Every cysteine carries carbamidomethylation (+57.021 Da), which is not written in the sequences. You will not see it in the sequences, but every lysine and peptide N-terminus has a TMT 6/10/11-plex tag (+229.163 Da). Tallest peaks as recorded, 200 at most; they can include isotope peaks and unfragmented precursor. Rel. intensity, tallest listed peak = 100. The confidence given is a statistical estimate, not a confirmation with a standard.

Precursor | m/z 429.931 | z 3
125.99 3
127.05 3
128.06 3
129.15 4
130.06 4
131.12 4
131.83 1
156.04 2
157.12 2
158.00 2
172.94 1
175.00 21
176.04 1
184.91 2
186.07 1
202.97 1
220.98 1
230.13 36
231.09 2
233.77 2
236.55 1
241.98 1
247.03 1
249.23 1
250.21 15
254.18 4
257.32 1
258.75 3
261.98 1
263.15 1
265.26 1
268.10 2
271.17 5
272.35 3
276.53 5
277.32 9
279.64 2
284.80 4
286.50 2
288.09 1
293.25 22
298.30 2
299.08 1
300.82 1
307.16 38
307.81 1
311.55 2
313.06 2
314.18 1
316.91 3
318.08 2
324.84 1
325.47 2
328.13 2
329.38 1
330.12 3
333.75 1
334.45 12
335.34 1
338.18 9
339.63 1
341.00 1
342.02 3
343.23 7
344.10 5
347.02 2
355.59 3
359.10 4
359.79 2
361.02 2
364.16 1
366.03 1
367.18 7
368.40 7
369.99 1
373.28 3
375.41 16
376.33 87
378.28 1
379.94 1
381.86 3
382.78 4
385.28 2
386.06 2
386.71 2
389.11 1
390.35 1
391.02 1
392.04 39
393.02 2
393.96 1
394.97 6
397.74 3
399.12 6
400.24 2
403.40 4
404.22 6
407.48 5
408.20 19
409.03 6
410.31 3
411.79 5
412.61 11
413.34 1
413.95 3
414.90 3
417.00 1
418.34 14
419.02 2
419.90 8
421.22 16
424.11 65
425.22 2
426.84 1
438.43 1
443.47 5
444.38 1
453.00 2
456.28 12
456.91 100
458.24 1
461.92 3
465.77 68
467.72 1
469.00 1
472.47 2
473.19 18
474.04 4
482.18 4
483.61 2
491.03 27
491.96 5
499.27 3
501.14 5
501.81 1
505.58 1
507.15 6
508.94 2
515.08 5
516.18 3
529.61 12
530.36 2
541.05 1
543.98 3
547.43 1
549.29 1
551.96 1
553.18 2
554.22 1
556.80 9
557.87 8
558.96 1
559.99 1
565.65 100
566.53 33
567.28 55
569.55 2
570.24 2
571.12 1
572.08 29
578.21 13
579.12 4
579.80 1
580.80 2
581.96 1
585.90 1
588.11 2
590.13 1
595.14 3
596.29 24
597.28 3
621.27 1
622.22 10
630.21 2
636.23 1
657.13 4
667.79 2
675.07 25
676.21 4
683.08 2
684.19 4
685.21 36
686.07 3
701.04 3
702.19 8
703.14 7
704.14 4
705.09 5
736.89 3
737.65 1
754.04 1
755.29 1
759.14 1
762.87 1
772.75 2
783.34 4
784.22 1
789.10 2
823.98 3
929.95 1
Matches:
1. LRNPSDK (98%)
Modifications: only the fixed ones; Calculated mass: 1286.7712 Da; Share of listed intensity explained: 32%; Backbone bonds with an ion: 6 of 6; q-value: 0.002
Assignments: 376.33 [y1], 491.03 [y2], 578.21 [y3], 675.07 [y4], 338.18 [y4^2+], 343.23 [b1], 499.27 [b2], 250.21 [b2^2+], 307.16 [b3^2+], 456.91 [b6^2+], 596.29 [b3-NH3], 473.19 [y6^2+ or y2-H2O], 424.11 [precursor-H2O^3+], 491.96 [y2 iso1], 579.12 [y3 iso1], 597.28 [b3-NH3 iso1], 676.21 [y4 iso1]

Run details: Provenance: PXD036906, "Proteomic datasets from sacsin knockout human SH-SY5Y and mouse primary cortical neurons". The material is from Mus musculus. enzyme=trypsin. Peptide fragmentation: CID. MS2 resolution: low (0.5 m/z tolerance).